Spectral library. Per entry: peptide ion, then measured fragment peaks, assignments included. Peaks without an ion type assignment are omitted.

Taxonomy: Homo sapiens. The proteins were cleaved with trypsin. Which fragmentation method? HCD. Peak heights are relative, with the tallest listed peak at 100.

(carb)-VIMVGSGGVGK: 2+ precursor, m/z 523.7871
104.053:8.5 "Imm-M"
115.087:38.1 "a1"
129.102:5.5 "y1-H2O"
143.082:53.1 "b1"
147.113:4.8 "y1"
157.097:5.7 "int. VG"
203.121:8.1 "int. MV-CO"
204.134:15.5 "y2"
214.119:12.7 "int. GGV"
217.137:8.8 "int. IM-CO"
228.171:6.6 "a2"
231.116:4.5 "int. MV"
245.132:9.9 "int. IM"
256.165:100.0 "b2"
387.206:34.3 "b3"
417.246:7.8 "y5"
486.274:4.6 "b4"
504.278:8.8 "y6"
561.299:79.7 "y7"
660.368:59.3 "y8"
791.408:60.8 "y9"
904.491:23.4 "y10"
P(correct): 99%